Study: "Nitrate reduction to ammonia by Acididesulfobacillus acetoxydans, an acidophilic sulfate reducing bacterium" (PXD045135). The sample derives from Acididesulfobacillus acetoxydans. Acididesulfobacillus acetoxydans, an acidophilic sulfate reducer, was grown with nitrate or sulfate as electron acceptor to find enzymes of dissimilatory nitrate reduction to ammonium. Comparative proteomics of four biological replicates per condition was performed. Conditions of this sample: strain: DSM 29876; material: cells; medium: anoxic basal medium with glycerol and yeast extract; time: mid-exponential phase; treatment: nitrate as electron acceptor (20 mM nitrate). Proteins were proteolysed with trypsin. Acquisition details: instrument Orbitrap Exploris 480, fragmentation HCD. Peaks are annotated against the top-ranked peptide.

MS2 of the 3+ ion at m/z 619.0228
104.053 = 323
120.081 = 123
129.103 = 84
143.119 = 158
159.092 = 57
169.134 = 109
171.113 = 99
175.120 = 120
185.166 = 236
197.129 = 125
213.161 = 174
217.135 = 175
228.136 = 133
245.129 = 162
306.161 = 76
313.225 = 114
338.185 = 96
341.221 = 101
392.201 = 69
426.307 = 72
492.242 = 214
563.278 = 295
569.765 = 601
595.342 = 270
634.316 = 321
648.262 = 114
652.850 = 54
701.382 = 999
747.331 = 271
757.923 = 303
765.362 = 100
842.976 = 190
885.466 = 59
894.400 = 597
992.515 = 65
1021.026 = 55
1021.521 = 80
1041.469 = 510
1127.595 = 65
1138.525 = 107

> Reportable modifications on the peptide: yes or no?
No.

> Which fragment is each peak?
143.12 a2 | 171.11 b2 | 175.12 y1 | 228.14 b3 | 313.23 a4 | 338.19 y2 | 341.22 b4 | 595.34 y10 2+ | 652.85 y11 2+ | 701.38 y12 2+ | 757.92 y13 2+ | 842.98 y15 2+

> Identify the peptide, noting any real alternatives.
#1 GLGLLPDSGLVLRPEYR	99%
Another precursor seems to contribute: IVVAYDKTGKPITTHDLEVDGAMAAWMR/5 at m/z 618.52, with 213.16 b2 | 306.16 y2 | 492.24 y3 | 563.28 y4 | 634.32 y5 | 765.36 y6